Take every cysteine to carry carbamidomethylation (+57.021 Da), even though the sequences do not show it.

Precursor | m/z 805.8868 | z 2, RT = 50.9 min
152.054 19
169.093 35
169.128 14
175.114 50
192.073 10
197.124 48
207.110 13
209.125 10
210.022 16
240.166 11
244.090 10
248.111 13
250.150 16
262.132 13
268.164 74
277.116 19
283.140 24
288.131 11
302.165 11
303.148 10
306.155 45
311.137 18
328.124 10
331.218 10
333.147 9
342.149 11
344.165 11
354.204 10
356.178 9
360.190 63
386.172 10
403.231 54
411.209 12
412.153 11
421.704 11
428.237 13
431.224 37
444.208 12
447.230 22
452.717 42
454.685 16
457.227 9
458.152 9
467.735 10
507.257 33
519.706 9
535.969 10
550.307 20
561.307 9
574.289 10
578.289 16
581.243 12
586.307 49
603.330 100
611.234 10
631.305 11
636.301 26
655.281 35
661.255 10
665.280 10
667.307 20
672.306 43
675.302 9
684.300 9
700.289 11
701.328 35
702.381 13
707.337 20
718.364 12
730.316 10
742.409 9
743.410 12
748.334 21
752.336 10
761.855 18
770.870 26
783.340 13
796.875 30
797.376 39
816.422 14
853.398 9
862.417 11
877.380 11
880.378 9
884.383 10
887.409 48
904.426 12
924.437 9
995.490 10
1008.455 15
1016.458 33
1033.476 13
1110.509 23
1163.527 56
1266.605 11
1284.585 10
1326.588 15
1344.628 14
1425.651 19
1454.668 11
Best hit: APVYFEWDSANRR, probability 0.99
Modifications: none
Elemental formula: C73H103N21O21
Theoretical neutral mass: 1609.7637 Da
Precursor mass error: -2.9 ppm
Matched intensity: 53%
Bonds covered: 9 of 12
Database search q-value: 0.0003
Observed mass: 1609.759 Da
Annotated peaks: [(175.114, "y1"), (331.218, "y2"), (603.330, "y5"), (718.364, "y6"), (904.426, "y7"), (452.717, "y7++"), (1033.476, "y8"), (672.306, "y10++"), (169.093, "b2"), (268.164, "b3"), (431.224, "b4"), (578.289, "b5"), (707.337, "b6"), (1008.455, "b8"), (428.237, "y3-NH3"), (586.307, "y5-NH3"), (701.328, "y6-NH3"), (887.409, "y7-NH3"), (444.208, "y7-NH3++"), (1016.458, "y8-NH3"), (1163.527, "y9-NH3"), (1326.588, "y10-NH3"), (1425.651, "y11-NH3"), (761.855, "y12-NH3++"), (250.150, "b3-H2O"), (240.166, "a3"), (403.231, "a4"), (796.875, "parent-H2O++"), (797.376, "parent-NH3++"), (360.190, "int. PVY"), (507.257, "int. PVYF"), (636.301, "int. PVYFE")]

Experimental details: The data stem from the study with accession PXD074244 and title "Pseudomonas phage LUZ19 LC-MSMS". Organism(s): Pseudomonas phage LUZ19. The peptides result from digestion with trypsin. MS instrument: impact II.